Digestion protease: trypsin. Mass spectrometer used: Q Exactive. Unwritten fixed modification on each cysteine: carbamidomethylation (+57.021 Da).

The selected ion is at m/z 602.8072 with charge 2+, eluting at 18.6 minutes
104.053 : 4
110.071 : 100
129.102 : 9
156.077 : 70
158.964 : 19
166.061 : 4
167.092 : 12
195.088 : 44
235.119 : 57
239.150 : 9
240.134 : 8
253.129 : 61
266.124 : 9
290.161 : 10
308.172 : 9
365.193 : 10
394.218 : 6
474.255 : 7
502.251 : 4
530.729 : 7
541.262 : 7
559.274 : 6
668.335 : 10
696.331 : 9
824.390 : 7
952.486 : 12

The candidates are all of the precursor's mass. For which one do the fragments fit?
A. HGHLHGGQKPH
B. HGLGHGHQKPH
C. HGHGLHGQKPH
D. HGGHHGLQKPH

Best fit: B
The number of matched b and y ions is 6 for A, 10 for B, 7 for C and 6 for D.

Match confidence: 0.99
Peak annotations: 110.071: Imm-H, 156.077: y1, 167.092: a2, 195.088: b2, 235.119: y2-H2O, 253.129: y2, 266.124: HQ internal, 290.161: b3-H2O, 308.172: b3, 365.193: b4, 394.218: HQK internal, 474.255: a5, 502.251: b5, 541.262: b6-H2O, 559.274: b6, 668.335: a7, 696.331: b7, 824.390: b8, 952.486: b9